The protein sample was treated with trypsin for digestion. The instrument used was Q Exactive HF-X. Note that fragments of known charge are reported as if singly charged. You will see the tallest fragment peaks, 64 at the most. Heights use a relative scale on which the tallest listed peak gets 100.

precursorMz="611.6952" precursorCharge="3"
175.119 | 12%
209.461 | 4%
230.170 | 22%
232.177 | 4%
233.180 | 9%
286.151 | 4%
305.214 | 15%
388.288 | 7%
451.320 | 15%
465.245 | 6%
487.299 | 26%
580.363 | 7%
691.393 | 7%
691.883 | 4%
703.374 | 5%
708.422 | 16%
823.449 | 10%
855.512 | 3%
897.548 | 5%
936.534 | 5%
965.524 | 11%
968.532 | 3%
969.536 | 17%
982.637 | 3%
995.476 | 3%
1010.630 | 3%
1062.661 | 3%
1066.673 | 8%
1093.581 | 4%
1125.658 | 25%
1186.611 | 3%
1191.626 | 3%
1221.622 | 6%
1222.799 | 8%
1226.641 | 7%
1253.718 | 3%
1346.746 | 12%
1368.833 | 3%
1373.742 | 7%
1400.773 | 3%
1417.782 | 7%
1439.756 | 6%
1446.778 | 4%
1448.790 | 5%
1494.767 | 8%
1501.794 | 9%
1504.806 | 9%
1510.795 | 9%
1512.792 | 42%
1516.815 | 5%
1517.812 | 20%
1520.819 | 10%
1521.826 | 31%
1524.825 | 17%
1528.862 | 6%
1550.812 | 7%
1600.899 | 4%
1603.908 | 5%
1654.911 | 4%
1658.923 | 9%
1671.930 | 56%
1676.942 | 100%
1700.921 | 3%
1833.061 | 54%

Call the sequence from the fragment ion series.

Precursor m/z 611.6952 at 3+ works out to 1832.064 Da neutral mass.

Start at 19.018 (water plus a proton) and follow the y series from the C-terminus:
y1 451.320: +432.302 = K(+304.21)
y2 580.363: +129.043 = E
y3 708.422: +128.059 = Q
y4 823.449: +115.027 = D
y5 936.534: +113.085 = L/I
y6 1368.833: +432.299 = K(+304.21)
Between the last y ion and the whole peptide (MH+): 464.24 = C(+57.02) with the terminal +304.21

b ladder, read from the N-terminal end, beginning with a proton (1.007):
b1 465.245: +464.238 = C(+57.02) with the terminal +304.21
b2 897.548: +432.303 = K(+304.21)
b3 1010.630: +113.082 = L/I
b4 1125.658: +115.028 = D
b5 1253.718: +128.060 = Q
MH+ less water exceeds the last b ion by 561.34, corresponding to perhaps E + K(+304.21) (order unknown)

The matched peptide is (+304.21)-C(+57.02)K(+304.21)LDQEK(+304.21), calculated mass 1832.065 Da. The steps do not tell L from I, so the letters chosen there are not shown by the ladders.

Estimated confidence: secure, 99%
Matched peaks:
  1125.66 b4
  708.42 y3
  305.21 whole tag
  451.32 y1
  823.45 y4
  691.39 y3-NH3
  580.36 y2
  465.25 b1
  897.55 b2
  936.53 y5
  691.88 b6++
  1010.63 b3
  1253.72 b5
  1368.83 y6
  982.64 a3